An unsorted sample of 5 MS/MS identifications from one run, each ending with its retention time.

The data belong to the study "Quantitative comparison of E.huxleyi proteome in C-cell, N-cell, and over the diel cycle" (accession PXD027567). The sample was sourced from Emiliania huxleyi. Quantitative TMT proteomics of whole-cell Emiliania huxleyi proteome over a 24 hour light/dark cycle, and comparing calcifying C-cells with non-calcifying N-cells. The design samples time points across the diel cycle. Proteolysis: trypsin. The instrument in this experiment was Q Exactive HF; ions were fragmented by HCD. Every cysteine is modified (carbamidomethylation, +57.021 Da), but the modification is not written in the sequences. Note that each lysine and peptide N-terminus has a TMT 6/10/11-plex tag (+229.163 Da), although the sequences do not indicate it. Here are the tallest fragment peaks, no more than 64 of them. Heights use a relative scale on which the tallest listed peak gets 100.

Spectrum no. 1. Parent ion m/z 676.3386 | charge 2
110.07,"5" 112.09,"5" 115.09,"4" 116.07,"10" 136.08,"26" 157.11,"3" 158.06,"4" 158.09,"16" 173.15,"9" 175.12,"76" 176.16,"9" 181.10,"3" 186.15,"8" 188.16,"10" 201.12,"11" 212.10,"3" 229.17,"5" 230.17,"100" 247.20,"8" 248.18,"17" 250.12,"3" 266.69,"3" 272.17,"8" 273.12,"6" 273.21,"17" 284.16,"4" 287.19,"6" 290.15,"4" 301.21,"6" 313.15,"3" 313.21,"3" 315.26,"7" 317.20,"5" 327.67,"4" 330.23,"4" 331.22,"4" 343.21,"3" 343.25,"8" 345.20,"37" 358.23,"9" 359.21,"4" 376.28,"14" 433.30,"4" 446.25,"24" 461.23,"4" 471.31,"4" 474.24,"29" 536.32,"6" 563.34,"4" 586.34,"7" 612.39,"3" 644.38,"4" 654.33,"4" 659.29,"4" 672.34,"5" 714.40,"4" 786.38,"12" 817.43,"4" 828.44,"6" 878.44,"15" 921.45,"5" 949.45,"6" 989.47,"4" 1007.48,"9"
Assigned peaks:
- y1, 175.12
- y2, 290.15
- y7, 878.44
- y8, 1007.48
- b1, 345.20
- b2, 474.24
- b4, 672.34
- b5, 786.38
- b6, 949.45
- y1-H2O, 157.11
- y1-NH3, 158.09
- y2-NH3, 273.12
- y8-H2O, 989.47
- b4-H2O, 654.33
- a1, 317.20
- a2, 446.25
- a6, 921.45
- int PTN, 313.15
- R-NH3 immonium, 112.09
- Y immonium, 136.08
- tag ion, 230.17
Sequence: DEPTNYLDR
Posterior probability: 99%
Elution time: 65.2 minutes

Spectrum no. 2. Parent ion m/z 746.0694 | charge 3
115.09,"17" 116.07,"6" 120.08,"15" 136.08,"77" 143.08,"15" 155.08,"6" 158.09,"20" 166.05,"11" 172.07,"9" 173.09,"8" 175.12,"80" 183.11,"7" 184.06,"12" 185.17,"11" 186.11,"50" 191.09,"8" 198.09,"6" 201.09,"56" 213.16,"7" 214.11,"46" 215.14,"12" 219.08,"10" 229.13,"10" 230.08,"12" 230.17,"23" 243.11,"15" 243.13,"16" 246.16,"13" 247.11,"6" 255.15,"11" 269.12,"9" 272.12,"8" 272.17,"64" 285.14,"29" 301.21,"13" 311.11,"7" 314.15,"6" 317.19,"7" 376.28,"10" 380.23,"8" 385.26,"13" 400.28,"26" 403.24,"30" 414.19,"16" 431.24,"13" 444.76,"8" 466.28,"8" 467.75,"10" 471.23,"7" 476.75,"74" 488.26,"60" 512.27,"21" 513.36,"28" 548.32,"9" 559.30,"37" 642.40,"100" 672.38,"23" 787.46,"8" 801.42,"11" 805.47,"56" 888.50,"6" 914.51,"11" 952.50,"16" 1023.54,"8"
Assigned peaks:
- y1, 175.12
- y2, 246.16
- y3, 317.19
- y4, 431.24
- y5, 488.26
- y6, 559.30
- y7, 672.38
- y8, 801.42
- y9, 914.51
- b1, 301.21
- b2, 400.28
- b3, 513.36
- b4, 642.40
- b5, 805.47
- b6, 952.50
- b7, 1023.54
- y1-NH3, 158.09
- y2-NH3, 229.13
- y5-NH3, 471.23
- b5-H2O, 787.46
- b6-CH4SO, 888.50
- int AA-CO, 115.09
- int AA, 143.08
- int GN, 172.07
- int AE-CO, 173.09
- int VL-CO, 185.17
- int M(ox)A-CO, 191.09
- int AE, 201.09
- int VL, 213.16
- int LE-CO, 215.14
- int M(ox)A, 219.08
- int AGN, 243.11
- int LE, 243.13
- int AAE, 272.12
- int YM(ox), 311.11
- int AGNA, 314.15
- Y immonium, 136.08
- tag ion, 230.17
Sequence: AVLEYM(ox)AAEVLELAGNAAR
Posterior probability: 99%
Elution time: 230.3 minutes

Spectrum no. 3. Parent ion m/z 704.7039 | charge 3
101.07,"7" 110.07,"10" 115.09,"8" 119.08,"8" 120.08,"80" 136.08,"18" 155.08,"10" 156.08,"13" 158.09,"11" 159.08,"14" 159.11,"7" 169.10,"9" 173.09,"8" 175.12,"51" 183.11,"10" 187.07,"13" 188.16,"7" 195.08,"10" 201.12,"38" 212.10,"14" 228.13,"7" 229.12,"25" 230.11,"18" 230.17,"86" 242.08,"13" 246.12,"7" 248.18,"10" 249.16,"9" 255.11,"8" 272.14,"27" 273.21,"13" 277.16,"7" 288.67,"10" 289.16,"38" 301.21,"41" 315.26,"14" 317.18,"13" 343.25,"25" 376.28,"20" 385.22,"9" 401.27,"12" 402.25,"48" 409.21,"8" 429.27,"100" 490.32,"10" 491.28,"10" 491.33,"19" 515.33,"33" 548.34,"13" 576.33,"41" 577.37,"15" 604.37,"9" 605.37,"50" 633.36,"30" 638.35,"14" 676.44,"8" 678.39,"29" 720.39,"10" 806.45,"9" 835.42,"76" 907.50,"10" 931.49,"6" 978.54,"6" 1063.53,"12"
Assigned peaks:
- y1, 175.12
- y2, 289.16
- y3, 402.25
- y4, 515.33
- y5, 678.39
- y6, 806.45
- y7, 907.50
- y8, 978.54
- b1, 301.21
- b2, 429.27
- b3, 576.33
- b4, 633.36
- b5, 720.39
- b6, 835.42
- b8, 1063.53
- y1-NH3, 158.09
- y2-NH3, 272.14
- y3-NH3, 385.22
- a1, 273.21
- a2, 401.27
- a3, 548.34
- int AT-H2O, 155.08
- int DA-CO, 159.08
- int AT, 173.09
- int DA, 187.07
- int DL-CO, 201.12
- int TQ-H2O, 212.10
- int LN, 228.13
- int DL, 229.12
- int TQ, 230.11
- int YL-CO, 249.16
- int YL, 277.16
- Q immonium, 101.07
- F immonium, 120.08
- Y immonium, 136.08
- tag ion, 230.17
Sequence: AQFGSDLDAATQYLLNR
Posterior probability: 99%
Elution time: 211.5 minutes

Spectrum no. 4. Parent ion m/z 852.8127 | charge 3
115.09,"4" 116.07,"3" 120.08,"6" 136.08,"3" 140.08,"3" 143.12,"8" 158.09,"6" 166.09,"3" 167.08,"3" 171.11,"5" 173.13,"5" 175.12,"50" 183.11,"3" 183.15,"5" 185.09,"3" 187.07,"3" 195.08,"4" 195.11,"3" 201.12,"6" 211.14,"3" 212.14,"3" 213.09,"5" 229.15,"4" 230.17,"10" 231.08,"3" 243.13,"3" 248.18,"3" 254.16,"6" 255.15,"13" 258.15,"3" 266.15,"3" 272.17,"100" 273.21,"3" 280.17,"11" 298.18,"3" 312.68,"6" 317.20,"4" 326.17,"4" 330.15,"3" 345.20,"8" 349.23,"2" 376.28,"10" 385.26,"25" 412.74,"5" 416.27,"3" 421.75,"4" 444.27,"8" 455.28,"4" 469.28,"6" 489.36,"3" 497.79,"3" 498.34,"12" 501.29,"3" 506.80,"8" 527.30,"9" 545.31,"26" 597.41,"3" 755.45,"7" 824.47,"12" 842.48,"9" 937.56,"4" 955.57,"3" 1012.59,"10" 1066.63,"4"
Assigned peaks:
- y1, 175.12
- y2, 272.17
- y3, 385.26
- y4, 498.34
- y5, 597.41
- b1, 345.20
- b2, 444.27
- b3, 545.31
- b5, 755.45
- b6, 842.48
- b7, 955.57
- b8, 1012.59
- y1-NH3, 158.09
- y2-H2O, 254.16
- y2-NH3, 255.15
- y10-CH4SO, 1066.63
- b3-H2O, 527.30
- b6-H2O, 824.47
- b7-H2O, 937.56
- a1, 317.20
- a2, 416.27
- int LG-CO, 143.12
- int LG, 171.11
- int VT-CO, 173.13
- int VT-H2O, 183.11
- int PL-CO, 183.15
- int GE, 187.07
- int VT, 201.12
- int PL, 211.14
- int LE, 243.13
- int SLG, 258.15
- int VTP-H2O, 280.17
- int VTP, 298.18
- tag ion, 230.17
Sequence: DVTPLSLGLETAGEVM(ox)TVLIPR
Posterior probability: 99%
Elution time: 244.3 minutes

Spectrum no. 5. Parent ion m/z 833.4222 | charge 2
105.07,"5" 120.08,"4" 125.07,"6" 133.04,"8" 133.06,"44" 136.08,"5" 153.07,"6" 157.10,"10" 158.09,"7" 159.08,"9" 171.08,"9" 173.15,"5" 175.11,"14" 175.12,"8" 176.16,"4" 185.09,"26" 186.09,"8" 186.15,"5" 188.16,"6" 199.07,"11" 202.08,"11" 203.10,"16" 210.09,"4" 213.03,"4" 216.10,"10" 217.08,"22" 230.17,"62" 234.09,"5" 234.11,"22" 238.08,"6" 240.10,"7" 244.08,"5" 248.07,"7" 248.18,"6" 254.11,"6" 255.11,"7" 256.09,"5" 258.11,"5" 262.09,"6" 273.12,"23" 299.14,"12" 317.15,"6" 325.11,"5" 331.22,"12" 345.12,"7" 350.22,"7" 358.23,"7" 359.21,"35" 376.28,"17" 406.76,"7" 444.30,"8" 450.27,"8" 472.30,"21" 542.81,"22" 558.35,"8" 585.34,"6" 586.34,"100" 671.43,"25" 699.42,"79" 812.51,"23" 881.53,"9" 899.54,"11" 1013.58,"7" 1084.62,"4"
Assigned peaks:
- y1, 133.06
- y2, 234.11
- b1, 359.21
- b2, 472.30
- b3, 586.34
- b4, 699.42
- b5, 812.51
- b6, 899.54
- b7, 1013.58
- b8, 1084.62
- y2-H2O, 216.10
- y2-NH3, 217.08
- y3-H2O, 317.15
- b6-H2O, 881.53
- a1, 331.22
- a2, 444.30
- a3, 558.35
- a4, 671.43
- int NA-CO, 158.09
- int AS, 159.08
- int TT-CO, 175.11
- int TT-H2O, 185.09
- int NA, 186.09
- int SN, 202.08
- int TT, 203.10
- int CT-CO, 234.09
- int CT-H2O, 244.08
- int SC, 248.07
- int SNA-H2O, 255.11
- int CT, 262.09
- int SNA, 273.12
- C(cam) immonium, 133.04
- tag ion, 230.17
Sequence: EINILSNASCTTN
Posterior probability: 99%
Elution time: 150.7 minutes